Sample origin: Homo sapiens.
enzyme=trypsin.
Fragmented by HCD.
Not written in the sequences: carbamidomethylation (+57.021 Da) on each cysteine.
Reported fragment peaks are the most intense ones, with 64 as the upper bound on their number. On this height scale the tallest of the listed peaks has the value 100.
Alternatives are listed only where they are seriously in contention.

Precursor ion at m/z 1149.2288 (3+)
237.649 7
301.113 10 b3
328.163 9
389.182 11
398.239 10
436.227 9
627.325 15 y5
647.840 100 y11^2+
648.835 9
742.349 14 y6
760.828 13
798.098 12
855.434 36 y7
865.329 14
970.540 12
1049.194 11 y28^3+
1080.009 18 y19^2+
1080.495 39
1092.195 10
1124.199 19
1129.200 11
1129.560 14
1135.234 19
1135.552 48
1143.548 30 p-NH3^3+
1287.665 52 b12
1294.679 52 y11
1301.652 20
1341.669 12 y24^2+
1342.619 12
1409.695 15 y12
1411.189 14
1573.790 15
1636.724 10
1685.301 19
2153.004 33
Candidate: (carb)-EGAPTQHPLSLLPSGSYEEDPQTILDDHLSR
Match probability: 90%
Runners-up: nothing close
Molecular formula: C148H229N41O54
Monoisotopic mass: 3444.6434 Da
Mass error: +6.2 ppm
Intensity explained: 49%
Backbone bonds with an ion: 8 of 30
Protein: Axin-2 (AXIN2, Q9Y2T1)
Taxon: Homo sapiens
Measured neutral mass: 3444.665 Da